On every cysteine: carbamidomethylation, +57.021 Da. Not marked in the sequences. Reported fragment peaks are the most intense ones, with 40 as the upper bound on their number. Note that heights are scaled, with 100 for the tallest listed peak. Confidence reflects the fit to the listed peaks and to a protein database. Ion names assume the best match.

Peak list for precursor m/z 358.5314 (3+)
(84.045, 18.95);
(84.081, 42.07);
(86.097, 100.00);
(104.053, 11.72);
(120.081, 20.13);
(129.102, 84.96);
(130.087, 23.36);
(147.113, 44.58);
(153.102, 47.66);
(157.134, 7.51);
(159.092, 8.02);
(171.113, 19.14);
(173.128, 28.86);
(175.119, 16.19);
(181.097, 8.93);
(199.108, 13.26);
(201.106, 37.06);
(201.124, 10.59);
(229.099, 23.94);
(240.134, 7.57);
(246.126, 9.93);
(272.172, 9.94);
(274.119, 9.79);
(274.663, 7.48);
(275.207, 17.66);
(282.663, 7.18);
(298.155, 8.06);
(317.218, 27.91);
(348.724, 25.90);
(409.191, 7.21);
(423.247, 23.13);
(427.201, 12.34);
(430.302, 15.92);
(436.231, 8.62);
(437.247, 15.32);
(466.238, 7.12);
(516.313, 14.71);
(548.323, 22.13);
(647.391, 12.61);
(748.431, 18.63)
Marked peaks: 84.081 (imm K-NH3); 104.053 (imm M); 129.102 (y1-H2O); 130.087 (y1-NH3); 147.113 (y1); 159.092 (imm W); 201.106 (a2); 229.099 (b2); 274.663 (y4^2); 275.207 (y2); 298.155 (a3); 409.191 (b4-H2O); 423.247 (y7^2); 427.201 (b4); 548.323 (y4); 647.391 (y5); 748.431 (y6)
First choice: PMPTVSWKK [secure]
Modifications: none
Explained intensity: 47%
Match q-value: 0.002
Measured neutral mass: 1072.572 Da
Residues the ladder does not order: P1-M2, S6-W7

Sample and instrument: Sample from Mus musculus. Enzyme: trypsin. Acquired on Q Exactive HF with HCD.